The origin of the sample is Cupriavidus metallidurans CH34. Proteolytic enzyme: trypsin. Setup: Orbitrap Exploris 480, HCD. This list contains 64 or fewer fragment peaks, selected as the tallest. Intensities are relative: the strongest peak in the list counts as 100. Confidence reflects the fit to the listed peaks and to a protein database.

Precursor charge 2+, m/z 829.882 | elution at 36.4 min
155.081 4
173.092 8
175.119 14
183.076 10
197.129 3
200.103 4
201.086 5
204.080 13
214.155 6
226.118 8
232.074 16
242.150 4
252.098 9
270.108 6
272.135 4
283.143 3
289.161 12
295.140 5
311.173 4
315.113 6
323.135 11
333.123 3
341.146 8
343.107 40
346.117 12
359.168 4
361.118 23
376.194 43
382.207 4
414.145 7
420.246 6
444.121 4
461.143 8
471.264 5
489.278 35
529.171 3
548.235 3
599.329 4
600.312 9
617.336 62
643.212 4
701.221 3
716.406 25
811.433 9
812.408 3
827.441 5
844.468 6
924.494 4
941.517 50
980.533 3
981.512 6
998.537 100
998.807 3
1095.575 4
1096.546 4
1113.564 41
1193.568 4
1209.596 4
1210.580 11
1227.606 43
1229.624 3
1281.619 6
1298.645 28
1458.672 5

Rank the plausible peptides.
EAC[Carbamidomethyl]ANDGPQVQLSNR
Est. probability: 0.99
Lower-ranked matches: -

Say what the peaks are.
155.081 → int GP
173.092 → a2
175.119 → y1
183.076 → b2-H2O
201.086 → b2
204.080 → int AC[Carbamidomethyl]-CO
214.155 → int QL-CO
226.118 → int PQ
232.074 → int AC[Carbamidomethyl]
242.150 → int QL
270.108 → int DGP
272.135 → y2-NH3
283.143 → int GPQ
289.161 → y2
333.123 → a3
343.107 → b3-H2O
346.117 → int C[Carbamidomethyl]AN
359.168 → y3-NH3
361.118 → b3
376.194 → y3
382.207 → int GPQV
414.145 → b4-H2O
461.143 → int C[Carbamidomethyl]AND
471.264 → y8^2
489.278 → y4
529.171 → b5-NH3
599.329 → y5-H2O
600.312 → y5-NH3
617.336 → y5
643.212 → b6-H2O
701.221 → b7-NH3
716.406 → y6
827.441 → y7-NH3
844.468 → y7
924.494 → y8-NH3
941.517 → y8
980.533 → y9-H2O
981.512 → y9-NH3
998.537 → y9
1096.546 → y10-NH3
1113.564 → y10
1209.596 → y11-H2O
1210.580 → y11-NH3
1227.606 → y11
1281.619 → y12-NH3
1298.645 → y12
1458.672 → y13

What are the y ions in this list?
y1, y2, y3, y4, y5, y6, y7, y8, y9, y10, y11, y12 and y13.

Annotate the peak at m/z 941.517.
mz=941.517; ion=y8; description=the last 8 residues (PQVQLSNR), charge 1+